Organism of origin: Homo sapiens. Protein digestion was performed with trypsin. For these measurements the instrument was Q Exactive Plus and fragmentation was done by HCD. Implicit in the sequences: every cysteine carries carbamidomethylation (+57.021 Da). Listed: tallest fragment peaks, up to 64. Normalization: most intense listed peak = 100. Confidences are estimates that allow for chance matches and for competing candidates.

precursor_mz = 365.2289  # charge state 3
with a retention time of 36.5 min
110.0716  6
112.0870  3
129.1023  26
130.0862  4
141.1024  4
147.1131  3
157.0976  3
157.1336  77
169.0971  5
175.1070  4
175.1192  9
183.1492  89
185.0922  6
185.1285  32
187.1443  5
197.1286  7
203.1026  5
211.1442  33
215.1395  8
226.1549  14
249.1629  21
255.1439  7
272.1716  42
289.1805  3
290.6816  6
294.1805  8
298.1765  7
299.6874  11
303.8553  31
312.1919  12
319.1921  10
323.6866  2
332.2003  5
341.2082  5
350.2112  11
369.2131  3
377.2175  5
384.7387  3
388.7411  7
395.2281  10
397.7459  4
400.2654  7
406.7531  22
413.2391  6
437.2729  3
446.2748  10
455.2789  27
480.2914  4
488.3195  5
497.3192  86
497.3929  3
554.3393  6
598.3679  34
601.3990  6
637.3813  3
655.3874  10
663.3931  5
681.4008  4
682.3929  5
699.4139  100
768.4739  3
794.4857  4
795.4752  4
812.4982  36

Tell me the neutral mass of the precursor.
First m/z − 1.00728, then × 3: 1092.665 Da.

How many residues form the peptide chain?
Peptide length = 10 residues.

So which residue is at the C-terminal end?
Arginine, written R.

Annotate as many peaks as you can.
699.4139 → y6
183.1492 → int PL-CO
497.3192 → y4
157.1336 → a2
272.1716 → y2
812.4982 → y7
598.3679 → y5
211.1442 → int PL
185.1285 → b2
303.8553 → y8+++
455.2789 → y8++
406.7531 → y7++
249.1629 → y4++
226.1549 → int PK
312.1919 → int PLT
299.6874 → y5++
350.2112 → y6++
446.2748 → y8-H2O++
175.1192 → y1
294.1805 → int PLT-H2O
215.1395 → int LT
400.2654 → y3
255.1439 → y2-NH3
197.1286 → int LT-H2O
413.2391 → int PLTT
185.0922 → int TT-H2O
290.6816 → y5-H2O++
187.1443 → int LT-CO
203.1026 → int TT
169.0971 → int AP
341.2082 → y6-H2O++
682.3929 → y6-NH3
141.1024 → int AP-CO
794.4857 → y7-H2O
480.2914 → y4-NH3
397.7459 → y7-H2O++
681.4008 → y6-H2O
795.4752 → y7-NH3
175.1070 → int TT-CO
112.0870 → R-NH3 immonium

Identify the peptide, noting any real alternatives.
- LAPLTTPKPR (prob. 99%)